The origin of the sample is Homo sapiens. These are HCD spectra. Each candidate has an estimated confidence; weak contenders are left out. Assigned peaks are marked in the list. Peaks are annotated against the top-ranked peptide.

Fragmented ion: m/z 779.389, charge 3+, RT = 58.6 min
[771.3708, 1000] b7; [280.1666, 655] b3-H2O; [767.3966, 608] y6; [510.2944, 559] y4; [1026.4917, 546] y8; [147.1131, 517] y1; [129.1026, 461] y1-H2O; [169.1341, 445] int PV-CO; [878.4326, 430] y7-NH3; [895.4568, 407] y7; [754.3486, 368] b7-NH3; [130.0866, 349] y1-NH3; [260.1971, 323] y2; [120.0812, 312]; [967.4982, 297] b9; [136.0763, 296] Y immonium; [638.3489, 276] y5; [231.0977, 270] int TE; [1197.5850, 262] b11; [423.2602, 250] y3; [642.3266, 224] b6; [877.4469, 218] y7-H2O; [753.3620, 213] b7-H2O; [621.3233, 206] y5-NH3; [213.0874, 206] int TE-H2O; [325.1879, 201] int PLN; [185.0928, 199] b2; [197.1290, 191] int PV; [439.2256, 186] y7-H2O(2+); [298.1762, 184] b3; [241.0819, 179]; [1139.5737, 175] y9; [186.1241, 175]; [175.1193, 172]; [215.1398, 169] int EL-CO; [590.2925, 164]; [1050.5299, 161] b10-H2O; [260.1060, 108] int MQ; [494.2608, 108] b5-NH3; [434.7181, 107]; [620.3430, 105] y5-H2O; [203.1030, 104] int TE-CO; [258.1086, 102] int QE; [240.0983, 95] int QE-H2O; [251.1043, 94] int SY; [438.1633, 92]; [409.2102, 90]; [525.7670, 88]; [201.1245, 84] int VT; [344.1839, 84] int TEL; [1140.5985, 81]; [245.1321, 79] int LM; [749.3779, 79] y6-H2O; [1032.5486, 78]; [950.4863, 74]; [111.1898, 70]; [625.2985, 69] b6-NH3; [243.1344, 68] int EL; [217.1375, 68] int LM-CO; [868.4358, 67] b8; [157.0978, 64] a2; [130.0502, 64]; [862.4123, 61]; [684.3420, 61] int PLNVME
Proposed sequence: SPLNVMEPVTELMQEQSYLK (confidence 99%)
Modified residues: none; Theoretical neutral mass: 2335.1440 Da; Bonds covered: 15 of 19; Protein: Protein ITPRID2 (ITPRID2, P28290); Location: 1063-1082; Species: Homo sapiens; Residues whose order the peaks leave open: S1-P2, N4-M6, T10-E11